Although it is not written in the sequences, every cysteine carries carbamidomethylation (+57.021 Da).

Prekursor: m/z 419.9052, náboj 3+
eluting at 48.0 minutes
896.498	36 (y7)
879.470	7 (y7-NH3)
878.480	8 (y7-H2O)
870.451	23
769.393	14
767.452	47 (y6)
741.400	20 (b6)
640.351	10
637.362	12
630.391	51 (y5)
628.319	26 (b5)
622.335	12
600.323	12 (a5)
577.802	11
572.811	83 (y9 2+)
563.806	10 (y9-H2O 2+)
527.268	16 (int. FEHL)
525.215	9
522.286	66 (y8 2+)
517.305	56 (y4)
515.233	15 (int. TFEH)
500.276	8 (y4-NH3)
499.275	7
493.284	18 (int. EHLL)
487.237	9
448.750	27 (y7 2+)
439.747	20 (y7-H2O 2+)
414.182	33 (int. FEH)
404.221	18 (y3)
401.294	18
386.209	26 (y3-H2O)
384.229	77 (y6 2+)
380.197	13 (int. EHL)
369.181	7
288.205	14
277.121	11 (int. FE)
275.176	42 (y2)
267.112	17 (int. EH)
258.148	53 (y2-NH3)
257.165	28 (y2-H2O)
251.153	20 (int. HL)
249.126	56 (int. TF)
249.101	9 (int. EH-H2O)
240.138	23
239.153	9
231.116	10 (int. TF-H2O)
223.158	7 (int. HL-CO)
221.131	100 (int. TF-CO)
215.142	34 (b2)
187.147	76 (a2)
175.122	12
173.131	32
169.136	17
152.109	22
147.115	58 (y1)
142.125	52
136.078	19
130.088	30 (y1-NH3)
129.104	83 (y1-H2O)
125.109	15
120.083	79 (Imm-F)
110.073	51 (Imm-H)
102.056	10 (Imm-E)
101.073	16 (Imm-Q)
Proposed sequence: LTFEHLLEQK (very high)
Modified residues: none | Molecular formula: C58H92N14O17 | Theoretical neutral mass: 1256.6765 Da | Matched intensity: 81% | Bonds covered: 9 of 9 | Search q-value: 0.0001 | Taxon: Carnobacterium divergens | Observed mass: 1256.694 Da

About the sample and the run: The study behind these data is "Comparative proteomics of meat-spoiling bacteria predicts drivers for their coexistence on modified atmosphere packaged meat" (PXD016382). The sample: material: bacterial cells; medium: meat simulation medium; time: exponential growth phase. Digested with trypsin. For these measurements the instrument was Q Exactive HF-X and fragmentation was done by HCD.